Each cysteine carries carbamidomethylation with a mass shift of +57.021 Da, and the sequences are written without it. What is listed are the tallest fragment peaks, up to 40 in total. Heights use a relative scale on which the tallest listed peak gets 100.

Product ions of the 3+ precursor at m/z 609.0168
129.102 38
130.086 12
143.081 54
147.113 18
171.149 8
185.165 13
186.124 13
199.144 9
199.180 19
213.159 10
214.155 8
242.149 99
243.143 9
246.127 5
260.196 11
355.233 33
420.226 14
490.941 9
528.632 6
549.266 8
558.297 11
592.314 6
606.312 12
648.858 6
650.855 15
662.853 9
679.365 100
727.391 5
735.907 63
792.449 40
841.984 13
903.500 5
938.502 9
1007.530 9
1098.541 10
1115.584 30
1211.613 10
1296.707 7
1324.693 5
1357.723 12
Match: (+43.01)-VVLIGGKPDRVVECIK 0.99
Monoisotopic mass: 1824.0291 Da | Precursor error: -0.3 ppm | Bond coverage: 11 of 15 | Protein match: Heterogeneous nuclear ribonucleoprotein K (HNRNPK, P61978) | Neutral mass: 1824.029 Da | Order not shown by the fragments: G6-K7, P8-D9, R10-V12
Peak annotations: 129.102 is y1-H2O; 130.086 is y1-NH3; 143.081 is b1; 147.113 is y1; 171.149 is int. VV-CO; 185.165 is int. VL-CO; 186.124 is int. GK; 199.144 is int. VV; 213.159 is int. VL; 214.155 is a2; 242.149 is b2; 243.143 is int. GGK; 260.196 is y2; 355.233 is b3; 420.226 is y3; 490.941 is y13 3+; 528.632 is y14 3+; 549.266 is y4; 558.297 is y9 2+; 650.855 is y11 2+; 679.365 is y12 2+; 727.391 is y13-NH3 2+; 735.907 is y13 2+; 792.449 is y14 2+; 841.984 is y15 2+; 903.500 is y7; 1115.584 is y9; 1357.723 is y12

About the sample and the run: Sampled organism(s): Homo sapiens. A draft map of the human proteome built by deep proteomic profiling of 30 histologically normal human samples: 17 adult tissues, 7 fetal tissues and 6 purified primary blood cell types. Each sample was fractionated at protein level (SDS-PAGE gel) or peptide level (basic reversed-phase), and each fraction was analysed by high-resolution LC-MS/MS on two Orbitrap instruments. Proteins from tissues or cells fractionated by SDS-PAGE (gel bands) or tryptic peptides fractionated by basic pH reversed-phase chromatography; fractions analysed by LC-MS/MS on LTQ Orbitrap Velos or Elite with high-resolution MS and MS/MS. Conditions of this sample: clinical group: histologically normal; time: fetal; material: testis; extract: basic reversed-phase peptide fractionation; method: basic reversed-phase fractionation, LTQ Orbitrap Elite; fraction: 26. Proteins were cut into peptides with trypsin. Which fragmentation method? HCD.